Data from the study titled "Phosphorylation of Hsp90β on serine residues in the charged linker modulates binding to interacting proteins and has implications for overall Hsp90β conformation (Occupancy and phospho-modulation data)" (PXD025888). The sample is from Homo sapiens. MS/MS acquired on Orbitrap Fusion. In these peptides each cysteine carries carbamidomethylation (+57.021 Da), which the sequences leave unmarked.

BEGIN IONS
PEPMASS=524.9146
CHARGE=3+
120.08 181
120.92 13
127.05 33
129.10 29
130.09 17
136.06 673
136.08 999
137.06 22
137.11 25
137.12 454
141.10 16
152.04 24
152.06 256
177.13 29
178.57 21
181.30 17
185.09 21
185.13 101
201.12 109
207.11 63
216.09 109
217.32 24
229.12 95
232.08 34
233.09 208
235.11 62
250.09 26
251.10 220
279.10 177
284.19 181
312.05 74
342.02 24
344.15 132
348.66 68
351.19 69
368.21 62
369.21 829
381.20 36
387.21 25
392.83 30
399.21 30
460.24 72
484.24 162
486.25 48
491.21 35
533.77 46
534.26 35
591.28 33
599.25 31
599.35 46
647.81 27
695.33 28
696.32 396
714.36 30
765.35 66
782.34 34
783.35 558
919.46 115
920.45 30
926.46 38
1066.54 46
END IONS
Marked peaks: y1 +R[Label:13C(6)15N(4)] at 185.13, y3 +PS at 369.21, y4 +D at 484.24, y6 +PD at 696.32, y6++ at 348.66, y7 +S at 783.35, y8 +K[Label:13C(6)15N(2)] at 919.46, y8++ at 460.24, y9 +F at 1066.54, y9++ at 533.77, y10++ +D at 591.28, b2 +YD at 279.10, y7-H2O at 765.35, a2 at 251.10, int. SP at 185.09, int. DL-CO at 201.12, int. DL at 229.12, int. FK[Label:13C(6)15N(2)] at 284.19, int. DLD at 344.15, int. DFK[Label:13C(6)15N(2)] at 399.21, int. DFK[Label:13C(6)15N(2)]S at 486.25, int. DLDF at 491.21, F immonium at 120.08, Y immonium at 136.08, y9++ M+1 at 534.26, y8 M+1 at 920.45
Peptide candidates: {"YDLDFK[Label:13C(6)15N(2)]SPDDPSR[Label:13C(6)15N(4)]": "99%"}
Theoretical neutral mass: 1571.7223 Da
Precursor error: -0.2 ppm
Explained intensity: 64%
Protein match: Alpha-enolase (ENO1, P06733)
Organism: Homo sapiens
Precursor neutral mass: 1571.722 Da
Order taken from the database: Y1-D2, P8-D9, P11-S12